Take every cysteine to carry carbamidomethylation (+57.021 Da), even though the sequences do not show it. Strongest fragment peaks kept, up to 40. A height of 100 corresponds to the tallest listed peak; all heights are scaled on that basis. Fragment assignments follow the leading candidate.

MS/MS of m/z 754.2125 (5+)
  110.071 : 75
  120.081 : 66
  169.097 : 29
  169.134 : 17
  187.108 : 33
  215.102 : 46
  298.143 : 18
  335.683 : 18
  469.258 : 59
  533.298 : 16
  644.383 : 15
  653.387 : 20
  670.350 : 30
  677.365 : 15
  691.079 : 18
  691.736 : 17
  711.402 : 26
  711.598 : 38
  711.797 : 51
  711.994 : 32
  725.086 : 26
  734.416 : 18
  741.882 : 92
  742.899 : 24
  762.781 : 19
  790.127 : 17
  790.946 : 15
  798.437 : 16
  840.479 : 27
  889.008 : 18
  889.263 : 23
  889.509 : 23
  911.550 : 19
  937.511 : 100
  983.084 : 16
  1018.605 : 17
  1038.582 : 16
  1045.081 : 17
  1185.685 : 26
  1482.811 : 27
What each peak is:
- 533.298: y5
- 670.350: y6
- 335.683: y6^2
- 937.511: y9
- 469.258: y9^2
- 741.882: y14^2
- 798.437: y15^2
- 1038.582: b9-18
- 169.097: internal-PA
- 110.071: imm(H)
- 120.081: imm(F)
Match: [+42.0106]-DPVNFKLLSHCLLVTLAAHLPAEFTPAVHASLDK, probability 0.60
Precursor neutral mass: 3766.026 Da

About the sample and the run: The sample material stems from Homo sapiens. Fragmentation = HCD.